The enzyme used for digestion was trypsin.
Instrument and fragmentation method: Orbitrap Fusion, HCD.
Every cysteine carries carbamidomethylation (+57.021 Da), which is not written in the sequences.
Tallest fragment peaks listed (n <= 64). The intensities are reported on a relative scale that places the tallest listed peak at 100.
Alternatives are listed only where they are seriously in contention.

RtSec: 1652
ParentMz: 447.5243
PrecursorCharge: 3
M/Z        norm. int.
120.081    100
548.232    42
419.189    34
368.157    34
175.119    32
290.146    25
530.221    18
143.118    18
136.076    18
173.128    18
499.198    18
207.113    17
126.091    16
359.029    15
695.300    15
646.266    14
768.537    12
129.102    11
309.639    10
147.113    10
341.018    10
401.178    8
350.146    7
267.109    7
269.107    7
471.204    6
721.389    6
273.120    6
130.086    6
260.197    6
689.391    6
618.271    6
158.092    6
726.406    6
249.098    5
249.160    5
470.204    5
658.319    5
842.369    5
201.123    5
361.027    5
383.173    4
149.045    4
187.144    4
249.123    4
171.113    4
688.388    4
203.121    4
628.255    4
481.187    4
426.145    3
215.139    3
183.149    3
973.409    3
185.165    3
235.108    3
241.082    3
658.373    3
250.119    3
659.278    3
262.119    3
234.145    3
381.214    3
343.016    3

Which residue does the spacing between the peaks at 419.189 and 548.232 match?
It works out to 129.043, which fits glutamate (E) (residue mass 129.043).

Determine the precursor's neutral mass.
1339.551 Da, obtained as 3 × (m/z − 1.00728).

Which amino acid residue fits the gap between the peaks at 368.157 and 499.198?
The residue matching the gap of 131.041 is methionine (M), residue mass 131.040.

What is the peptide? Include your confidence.
TEHMFFEEDR
How sure: 0.99

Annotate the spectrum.
ion	m/z
immonium F	120.08
y1-NH3	158.09
y1	175.12
internal EH-H2O	249.10
internal EH	267.11
internal HM	269.11
y2-NH3	273.12
y2	290.15
b3-H2O	350.15
b3	368.16
y3-H2O	401.18
y3	419.19
a4	471.20
b4-H2O	481.19
b4	499.20
y4-H2O	530.22
y4	548.23
a5	618.27
b5-H2O	628.26
b5	646.27
y5	695.30
y6	842.37
y7	973.41